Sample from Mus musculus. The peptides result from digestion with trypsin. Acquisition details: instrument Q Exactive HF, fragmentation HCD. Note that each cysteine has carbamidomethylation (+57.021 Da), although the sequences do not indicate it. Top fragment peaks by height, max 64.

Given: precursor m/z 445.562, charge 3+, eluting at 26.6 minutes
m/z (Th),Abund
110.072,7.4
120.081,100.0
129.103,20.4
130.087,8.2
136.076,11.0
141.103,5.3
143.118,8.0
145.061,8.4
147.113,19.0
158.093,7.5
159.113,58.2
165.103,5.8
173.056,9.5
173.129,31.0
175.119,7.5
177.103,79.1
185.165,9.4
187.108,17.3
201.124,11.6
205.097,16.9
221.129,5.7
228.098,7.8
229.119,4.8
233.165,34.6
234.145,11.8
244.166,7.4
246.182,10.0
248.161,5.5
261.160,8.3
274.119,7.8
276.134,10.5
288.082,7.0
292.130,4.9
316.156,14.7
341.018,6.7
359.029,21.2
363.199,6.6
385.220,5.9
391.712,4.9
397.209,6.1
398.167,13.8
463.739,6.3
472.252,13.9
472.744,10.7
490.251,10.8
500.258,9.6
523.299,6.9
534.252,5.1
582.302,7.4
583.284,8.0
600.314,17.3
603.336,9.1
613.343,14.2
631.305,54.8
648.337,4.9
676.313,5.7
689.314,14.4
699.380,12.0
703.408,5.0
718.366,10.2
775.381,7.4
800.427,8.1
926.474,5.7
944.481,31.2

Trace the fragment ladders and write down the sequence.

Precursor neutral mass is 1333.664 Da (m/z 445.562, charge state 3+).

Reading the y ions from the C-terminus, with water plus a proton (19.018) as the start:
y1 147.113: +128.095 = K
y2 248.161: +101.048 = T
y3 385.220: +137.059 = H
y4 472.252: +87.032 = S
y5 600.314: +128.062 = Q
y6 699.380: +99.066 = V
y7 800.427: +101.047 = T
y9 944.481: +144.054 = a gap that could be G + S
Taking the last y ion from MH+ leaves 390.19 = a gap, not read here

The b series goes from the N-terminus, and its starting value is a proton (1.007):
b2 205.097: +204.090 = a gap that could be F + G
b3 292.130: +87.033 = S

b 292.130 plus y 944.481 differs from the neutral mass plus two protons by 99.07 = V

Putting the steps together: {204.090}SV{144.054}TVQSHTK. This is not a full sequence.

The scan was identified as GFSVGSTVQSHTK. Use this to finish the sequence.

GF weighs 204.090, for the gap of 204.090.
GS weighs 144.053, for the gap of 144.054.
Its calculated mass is 1333.663 Da, and the precursor gives 1333.664.

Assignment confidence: secure, 99%
Annotated peaks:
110.072,immonium H
120.081,immonium F
129.103,y1-18
130.087,y1-17
145.061,int. GS
147.113,y1
159.113,int. SV-28
173.129,int. TV-28
177.103,a2
187.108,int. SV
201.124,int. TV
205.097,b2
248.161,y2
274.119,b3-18
292.130,b3
385.220,y3
391.712,y7-18^2
463.739,y9-18^2
472.252,y4
472.744,y9^2
582.302,y5-18
583.284,y5-17
600.314,y5
699.380,y6
800.427,y7
926.474,y9-18
944.481,y9